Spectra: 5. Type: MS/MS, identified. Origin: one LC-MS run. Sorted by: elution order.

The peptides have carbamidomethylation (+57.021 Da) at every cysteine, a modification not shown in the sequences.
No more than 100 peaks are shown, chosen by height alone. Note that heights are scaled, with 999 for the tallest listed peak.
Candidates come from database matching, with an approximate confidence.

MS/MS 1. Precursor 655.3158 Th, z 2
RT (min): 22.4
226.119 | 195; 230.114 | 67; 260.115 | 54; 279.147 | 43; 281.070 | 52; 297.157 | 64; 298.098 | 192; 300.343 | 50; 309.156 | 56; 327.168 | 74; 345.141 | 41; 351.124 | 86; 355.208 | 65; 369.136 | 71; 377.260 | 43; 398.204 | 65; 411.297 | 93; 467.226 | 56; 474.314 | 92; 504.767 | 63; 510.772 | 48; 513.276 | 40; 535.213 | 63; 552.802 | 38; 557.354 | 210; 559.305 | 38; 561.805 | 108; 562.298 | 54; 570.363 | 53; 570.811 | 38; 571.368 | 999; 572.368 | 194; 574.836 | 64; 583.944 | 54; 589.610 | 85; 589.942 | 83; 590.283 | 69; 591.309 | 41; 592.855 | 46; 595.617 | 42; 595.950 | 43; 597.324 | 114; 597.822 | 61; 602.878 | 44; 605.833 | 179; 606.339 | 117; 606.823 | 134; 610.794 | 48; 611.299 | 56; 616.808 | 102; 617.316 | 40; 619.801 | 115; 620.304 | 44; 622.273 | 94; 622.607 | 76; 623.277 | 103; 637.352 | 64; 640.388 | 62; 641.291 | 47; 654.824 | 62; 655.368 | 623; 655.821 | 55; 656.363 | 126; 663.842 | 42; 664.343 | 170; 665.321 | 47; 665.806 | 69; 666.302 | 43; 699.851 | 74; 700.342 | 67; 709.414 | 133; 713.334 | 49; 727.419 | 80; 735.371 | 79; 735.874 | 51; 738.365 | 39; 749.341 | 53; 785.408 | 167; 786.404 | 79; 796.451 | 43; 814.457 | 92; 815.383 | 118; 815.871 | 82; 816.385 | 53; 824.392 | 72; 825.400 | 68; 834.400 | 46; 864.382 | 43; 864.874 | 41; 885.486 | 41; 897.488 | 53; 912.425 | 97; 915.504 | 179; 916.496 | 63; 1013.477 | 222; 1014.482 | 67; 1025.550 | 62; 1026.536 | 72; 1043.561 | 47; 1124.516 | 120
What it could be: {"APQTSSS[Phospho]PPPVR[Label:13C(6)]": 0.98}
Bonds covered: 7 of 11
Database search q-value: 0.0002
Organism: Homo sapiens
Marked peaks:
b3-H2O: 279.147
b3: 297.157
internal PQT-H2O: 309.156
internal PQT: 327.168
y3: 377.260
b4: 398.204
b5-H2O: 467.226
y4: 474.314
y11-H3PO4++: 570.811
y5: 571.368
y5 M+1: 572.368
y11-H2O++: 610.794
y11-H2O++ M+1: 611.299
y11++: 619.801
y11++ M+1: 620.304
y6-H3PO4: 640.388
b7-H3PO4: 641.291
y7-H3PO4: 727.419
y6: 738.365
y8-H3PO4: 814.457
y8: 912.425
y9-H3PO4: 915.504
y9: 1013.477
y9 M+1: 1014.482
y10-H3PO4: 1043.561
y10-NH3: 1124.516

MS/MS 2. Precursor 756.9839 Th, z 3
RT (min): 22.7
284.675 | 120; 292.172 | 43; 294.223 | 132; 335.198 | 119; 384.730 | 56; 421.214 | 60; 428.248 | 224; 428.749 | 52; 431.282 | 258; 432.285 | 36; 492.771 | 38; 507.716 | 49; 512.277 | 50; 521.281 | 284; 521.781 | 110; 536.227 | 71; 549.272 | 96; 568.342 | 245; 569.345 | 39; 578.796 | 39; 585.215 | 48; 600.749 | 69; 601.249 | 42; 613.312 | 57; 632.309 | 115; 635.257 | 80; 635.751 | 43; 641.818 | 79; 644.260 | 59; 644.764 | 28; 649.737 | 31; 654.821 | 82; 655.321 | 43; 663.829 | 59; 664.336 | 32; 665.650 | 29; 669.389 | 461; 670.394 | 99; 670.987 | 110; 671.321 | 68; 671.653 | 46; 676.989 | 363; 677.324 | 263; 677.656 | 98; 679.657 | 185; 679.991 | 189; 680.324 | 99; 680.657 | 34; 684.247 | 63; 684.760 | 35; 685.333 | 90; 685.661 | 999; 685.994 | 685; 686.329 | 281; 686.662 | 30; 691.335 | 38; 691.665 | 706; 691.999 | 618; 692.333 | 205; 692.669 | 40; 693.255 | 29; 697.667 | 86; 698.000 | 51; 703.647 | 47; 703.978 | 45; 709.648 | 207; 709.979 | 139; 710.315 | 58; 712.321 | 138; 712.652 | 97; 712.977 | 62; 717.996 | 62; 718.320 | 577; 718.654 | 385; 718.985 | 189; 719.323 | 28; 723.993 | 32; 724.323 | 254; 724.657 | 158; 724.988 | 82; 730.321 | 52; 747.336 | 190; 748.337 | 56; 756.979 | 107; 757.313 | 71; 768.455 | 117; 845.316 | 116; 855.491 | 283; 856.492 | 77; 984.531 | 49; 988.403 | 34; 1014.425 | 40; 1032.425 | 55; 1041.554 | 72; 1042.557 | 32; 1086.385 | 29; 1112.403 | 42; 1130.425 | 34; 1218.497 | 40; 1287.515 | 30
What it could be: {"R[Label:13C(6)]EEQT[Phospho]DTS[Phospho]DGESVTHHIR[Label:13C(6)]": 0.98}
Bonds covered: 13 of 17
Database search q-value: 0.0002
Organism: Homo sapiens
Marked peaks:
y4++: 284.675
b2: 292.172
y2: 294.223
y5++: 335.198
y6++: 384.730
b3: 421.214
y7++: 428.248
y7++ M+1: 428.749
y3: 431.282
y3 M+1: 432.285
y8++: 492.771
y9-H2O++: 512.277
y9++: 521.281
y9++ M+1: 521.781
b4: 549.272
y4: 568.342
y4 M+1: 569.345
y10++: 578.796
b5-H3PO4: 632.309
y12-H3PO4++: 663.829
y12-H3PO4++ M+1: 664.336
y5: 669.389
y5 M+1: 670.394
parent-H3PO4+++: 724.323
parent-H3PO4+++ M+1: 724.657
parent-H3PO4+++ M+2: 724.988
b6-H3PO4: 747.336
b6-H3PO4 M+1: 748.337
parent+++: 756.979
parent+++ M+1: 757.313
y6: 768.455
b6: 845.316
y7: 855.491
y7 M+1: 856.492
y8: 984.531
y9: 1041.554
y9 M+1: 1042.557

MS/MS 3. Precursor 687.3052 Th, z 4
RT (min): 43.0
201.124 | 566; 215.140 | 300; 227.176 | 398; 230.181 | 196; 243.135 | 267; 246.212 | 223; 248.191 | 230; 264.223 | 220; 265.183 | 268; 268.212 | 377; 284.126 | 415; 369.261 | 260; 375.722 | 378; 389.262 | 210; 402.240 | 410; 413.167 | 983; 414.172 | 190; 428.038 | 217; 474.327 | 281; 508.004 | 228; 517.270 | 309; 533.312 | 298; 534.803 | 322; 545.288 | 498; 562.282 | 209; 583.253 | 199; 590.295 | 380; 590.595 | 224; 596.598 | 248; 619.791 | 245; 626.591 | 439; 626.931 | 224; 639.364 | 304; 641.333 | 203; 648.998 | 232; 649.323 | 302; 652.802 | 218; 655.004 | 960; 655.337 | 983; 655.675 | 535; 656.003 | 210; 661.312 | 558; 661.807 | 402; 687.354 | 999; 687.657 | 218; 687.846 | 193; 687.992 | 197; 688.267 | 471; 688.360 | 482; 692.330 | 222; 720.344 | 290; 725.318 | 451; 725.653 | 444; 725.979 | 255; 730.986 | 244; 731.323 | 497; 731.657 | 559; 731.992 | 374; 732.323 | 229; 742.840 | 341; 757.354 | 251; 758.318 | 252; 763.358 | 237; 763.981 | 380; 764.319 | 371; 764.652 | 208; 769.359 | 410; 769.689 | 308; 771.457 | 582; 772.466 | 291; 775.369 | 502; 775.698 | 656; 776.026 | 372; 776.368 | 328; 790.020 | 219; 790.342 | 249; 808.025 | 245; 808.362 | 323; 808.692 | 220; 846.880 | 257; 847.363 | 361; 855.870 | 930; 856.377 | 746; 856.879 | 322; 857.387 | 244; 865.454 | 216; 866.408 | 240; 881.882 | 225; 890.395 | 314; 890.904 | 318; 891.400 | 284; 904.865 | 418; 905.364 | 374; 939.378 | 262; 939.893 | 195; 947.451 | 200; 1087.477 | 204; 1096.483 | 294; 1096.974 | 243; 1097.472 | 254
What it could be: {"LLK[Label:2H(4)]PGEEPS[Phospho]EYT[Phospho]DEEDTK[Label:2H(4)]DHNK[Label:2H(4)]": 0.95}
Bonds covered: 9 of 21
Organism: Homo sapiens
Marked peaks:
b2: 227.176
y2: 265.183
y6++: 375.722
y3: 402.240
y4: 517.270
y9++: 562.282
y10++: 619.791
y11-H3PO4++: 661.312
y12-H3PO4++: 742.840
b13-H3PO4++: 763.358
b7: 771.457
b7 M+1: 772.466
y13-H2O++: 847.363
y7: 865.454
y15-H3PO4++: 939.378

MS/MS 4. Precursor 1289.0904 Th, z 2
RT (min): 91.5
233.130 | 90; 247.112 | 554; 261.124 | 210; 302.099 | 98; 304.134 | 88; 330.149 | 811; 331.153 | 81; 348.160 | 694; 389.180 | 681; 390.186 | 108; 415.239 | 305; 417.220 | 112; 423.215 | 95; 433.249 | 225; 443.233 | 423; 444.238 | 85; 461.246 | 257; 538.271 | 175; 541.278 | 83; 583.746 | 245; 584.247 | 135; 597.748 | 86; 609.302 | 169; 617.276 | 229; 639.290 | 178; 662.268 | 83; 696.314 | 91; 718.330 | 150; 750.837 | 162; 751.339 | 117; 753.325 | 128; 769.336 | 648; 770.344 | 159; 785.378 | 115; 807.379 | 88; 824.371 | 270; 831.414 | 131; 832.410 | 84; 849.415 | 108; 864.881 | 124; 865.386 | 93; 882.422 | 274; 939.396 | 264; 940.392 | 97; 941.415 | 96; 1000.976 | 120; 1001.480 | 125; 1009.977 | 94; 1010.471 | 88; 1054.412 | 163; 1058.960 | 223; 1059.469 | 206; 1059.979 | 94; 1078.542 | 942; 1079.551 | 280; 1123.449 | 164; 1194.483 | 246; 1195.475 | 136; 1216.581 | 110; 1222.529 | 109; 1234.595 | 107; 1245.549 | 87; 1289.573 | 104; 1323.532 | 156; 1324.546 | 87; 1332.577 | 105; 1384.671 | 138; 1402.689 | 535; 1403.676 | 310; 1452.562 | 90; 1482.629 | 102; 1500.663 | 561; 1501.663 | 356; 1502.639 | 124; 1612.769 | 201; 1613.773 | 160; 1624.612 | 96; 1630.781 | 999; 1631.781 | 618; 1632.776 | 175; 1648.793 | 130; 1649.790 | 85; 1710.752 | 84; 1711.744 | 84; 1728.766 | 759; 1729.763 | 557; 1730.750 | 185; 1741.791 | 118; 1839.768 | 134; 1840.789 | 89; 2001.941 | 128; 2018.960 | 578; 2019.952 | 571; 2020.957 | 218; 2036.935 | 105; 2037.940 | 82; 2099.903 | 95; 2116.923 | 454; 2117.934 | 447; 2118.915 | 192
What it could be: {"VM[Oxidation]TIPYQPMPASS[Phospho]PVICAGGQDR[Label:13C(6)]": 0.98}
Bonds covered: 12 of 22
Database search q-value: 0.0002
Organism: Homo sapiens
Marked peaks:
internal PY-CO: 233.130
b2: 247.112
internal PY: 261.124
b3-H2O: 330.149
b3-H2O M+1: 331.153
b3: 348.160
internal PYQ: 389.180
internal PYQ M+1: 390.186
a4: 433.249
b4-H2O: 443.233
b4-H2O M+1: 444.238
b4: 461.246
y5: 538.271
internal PVICA: 541.278
y6: 609.302
internal PYQPM: 617.276
y14++: 750.837
y14++ M+1: 751.339
y7: 769.336
y7 M+1: 770.344
b7-H2O: 831.414
b7-H2O M+1: 832.410
b7: 849.415
y16++: 864.881
y16++ M+1: 865.386
y8: 882.422
y19-H3PO4++: 1009.977
y19-H3PO4++ M+1: 1010.471
y19++: 1058.960
y19++ M+1: 1059.469
y19++ M+2: 1059.979
y10: 1078.542
y10 M+1: 1079.551
y12-H3PO4: 1234.595
y11: 1245.549
y12: 1332.577
y14-H3PO4: 1402.689
b13-NH3: 1482.629
y14: 1500.663
y14 M+1: 1501.663
y16-H3PO4: 1630.781
y16-H3PO4 M+1: 1631.781
y16-H3PO4 M+2: 1632.776
y16-H2O: 1710.752
y16-H2O M+1: 1711.744
y16: 1728.766
y16 M+1: 1729.763
y17-NH3: 1839.768
y19-H3PO4: 2018.960
y19-H3PO4 M+1: 2019.952
y19-H3PO4 M+2: 2020.957
y19-NH3: 2099.903
y19: 2116.923
y19 M+1: 2117.934

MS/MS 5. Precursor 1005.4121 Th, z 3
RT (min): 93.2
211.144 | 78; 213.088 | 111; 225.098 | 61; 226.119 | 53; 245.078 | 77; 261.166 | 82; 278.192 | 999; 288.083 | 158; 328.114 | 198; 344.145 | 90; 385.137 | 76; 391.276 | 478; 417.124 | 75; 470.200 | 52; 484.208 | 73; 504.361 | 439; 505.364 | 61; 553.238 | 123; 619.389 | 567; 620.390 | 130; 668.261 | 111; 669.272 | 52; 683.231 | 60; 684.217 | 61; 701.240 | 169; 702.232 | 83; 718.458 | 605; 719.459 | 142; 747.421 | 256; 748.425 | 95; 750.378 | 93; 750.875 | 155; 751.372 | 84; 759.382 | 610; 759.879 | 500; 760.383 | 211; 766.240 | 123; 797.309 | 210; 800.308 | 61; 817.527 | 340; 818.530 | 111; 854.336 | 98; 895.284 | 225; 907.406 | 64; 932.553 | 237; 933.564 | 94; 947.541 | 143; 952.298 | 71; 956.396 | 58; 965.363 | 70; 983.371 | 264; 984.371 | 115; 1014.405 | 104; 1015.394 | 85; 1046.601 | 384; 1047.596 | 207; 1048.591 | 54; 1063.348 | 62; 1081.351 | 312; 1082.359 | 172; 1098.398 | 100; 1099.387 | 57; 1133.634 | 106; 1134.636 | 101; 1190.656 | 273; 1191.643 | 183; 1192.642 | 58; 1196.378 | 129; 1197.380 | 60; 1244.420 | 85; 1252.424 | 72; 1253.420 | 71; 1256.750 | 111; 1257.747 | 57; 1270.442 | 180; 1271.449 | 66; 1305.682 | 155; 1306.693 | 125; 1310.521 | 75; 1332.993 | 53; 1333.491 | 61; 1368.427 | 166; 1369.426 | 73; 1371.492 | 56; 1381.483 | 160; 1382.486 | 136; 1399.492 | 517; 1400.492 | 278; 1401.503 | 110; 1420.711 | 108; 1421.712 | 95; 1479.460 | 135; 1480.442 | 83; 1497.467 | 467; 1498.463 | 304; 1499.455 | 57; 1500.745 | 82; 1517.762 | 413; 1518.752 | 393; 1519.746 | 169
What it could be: {"HSTSGT[Phospho]DEGEDGDEPDDGSNDVVDLLPR[Label:13C(6)]": 0.85, "HSTS[Phospho]GTDEGEDGDEPDDGSNDVVDLLPR[Label:13C(6)]": 0.05}
Bonds covered: 21 of 27
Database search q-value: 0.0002
Organism: Homo sapiens
Marked peaks, assuming the first:
internal LP: 211.144
internal PD: 213.088
b2: 225.098
internal DE: 245.078
y2-NH3: 261.166
y2: 278.192
internal DGD: 288.083
internal PDD: 328.114
internal PDDG: 385.137
y3: 391.276
internal EDGD: 417.124
b5: 470.200
y4: 504.361
y4 M+1: 505.364
b6-H3PO4: 553.238
y5: 619.389
y5 M+1: 620.390
b7-H3PO4: 668.261
y6: 718.458
y6 M+1: 719.459
y14-H2O++: 750.378
y14-NH3++: 750.875
y14-NH3++ M+1: 751.372
y14++: 759.382
y14++ M+1: 759.879
y14++ M+2: 760.383
b7: 766.240
b8-H3PO4: 797.309
y7: 817.527
y7 M+1: 818.530
b9-H3PO4: 854.336
b8: 895.284
y8: 932.553
y8 M+1: 933.564
b9: 952.298
b10-H3PO4: 983.371
b10-H3PO4 M+1: 984.371
y9: 1046.601
y9 M+1: 1047.596
y9 M+2: 1048.591
b10-H2O: 1063.348
b10: 1081.351
b10 M+1: 1082.359
b11-H3PO4: 1098.398
y10: 1133.634
y10 M+1: 1134.636
y11: 1190.656
b11: 1196.378
b11 M+1: 1197.380
b13-H3PO4: 1270.442
b13-H3PO4 M+1: 1271.449
y12: 1305.682
y12 M+1: 1306.693
b13: 1368.427
b13 M+1: 1369.426
b14-H3PO4: 1399.492
b14-H3PO4 M+1: 1400.492
b14-H3PO4 M+2: 1401.503
y13: 1420.711
y13 M+1: 1421.712
b14-H2O: 1479.460
b14: 1497.467
b14 M+1: 1498.463
b14 M+2: 1499.455
y14-NH3: 1500.745
y14: 1517.762
y14 M+1: 1518.752
y14 M+2: 1519.746

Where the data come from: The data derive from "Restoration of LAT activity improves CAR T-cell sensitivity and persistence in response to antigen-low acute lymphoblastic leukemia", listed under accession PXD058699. Sample origin: Homo sapiens. The study asks why CD22BBz CAR T-cells respond poorly to antigen-low leukemia, using SILAC phosphoproteomics. CD22BBz CAR Jurkat cells were co-incubated for 15 minutes with NALM6 cells expressing wild-type or low CD22. Heavy and light CAR-Jurkat cells were mixed per replicate, with label-flip in two of four replicates. Experimental condition: strain: Jurkat (CD22BBz CAR clone) co-incubated with NALM6; material: cells; time: 15 min co-incubation; extract: phosphopeptides (TiO2 and Fe-NTA enrichment); fraction: high pH fraction 6. The peptides come from proteins digested with trypsin. For these measurements the instrument was Q Exactive HF-X and fragmentation was done by HCD.